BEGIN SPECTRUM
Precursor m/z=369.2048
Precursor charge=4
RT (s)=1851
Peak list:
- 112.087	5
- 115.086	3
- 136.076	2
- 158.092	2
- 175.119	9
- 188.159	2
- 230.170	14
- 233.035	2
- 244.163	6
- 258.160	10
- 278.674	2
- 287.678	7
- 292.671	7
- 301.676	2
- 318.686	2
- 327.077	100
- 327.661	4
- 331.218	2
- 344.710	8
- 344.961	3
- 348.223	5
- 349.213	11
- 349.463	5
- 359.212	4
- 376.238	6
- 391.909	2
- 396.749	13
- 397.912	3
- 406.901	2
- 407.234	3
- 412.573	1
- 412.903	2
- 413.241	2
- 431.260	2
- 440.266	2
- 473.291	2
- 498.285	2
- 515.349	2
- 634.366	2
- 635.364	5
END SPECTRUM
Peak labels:
- y1 +R, 175.119
- y3(2+) +YK(+229.16), 348.223
- y4(2+) +P, 396.749
- b1 +(+229.16)-E, 359.212
- b2(2+) +R, 258.160
- y1-NH3, 158.092
- y2-NH3, 515.349
- y5-H3PO4(2+), 431.260
- b2-NH3, 498.285
- b3-H3PO4(2+), 292.671
- a1, 331.218
- prec-H3PO4(4+), 344.710
- imm. R-NH3, 112.087
- imm. Y, 136.076
- cleaved tag, 230.170
- prec-H3PO4(4+) M+1, 344.961
Potential peptides:
- (+229.16)-ERS(+79.97)PYK(+229.16)R - secure
Modifications: a TMT 6/10/11-plex tag on the N-terminus, phosphorylation on S3 and a TMT 6/10/11-plex tag on K6
Calculated monoisotopic mass: 1472.7907 Da
Mass error: -0.4 ppm
Matched intensity: 33%
Protein: Periphilin-1 (PPHLN1, Q8NEY8)
Residues: 119-125
Organism: Homo sapiens
Measured neutral mass: 1472.790 Da
Residues whose order the peaks leave open: Y5-K6

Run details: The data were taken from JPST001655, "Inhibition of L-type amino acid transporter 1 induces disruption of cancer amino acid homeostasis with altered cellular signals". Organism(s): Homo sapiens. Sample details: material: biliary tract cancer cells; strain: KKU-213; time: 30 min; extract: Fe(III)-IMAC phosphopeptide enrichment. enzyme=trypsin. Spectra from Q Exactive.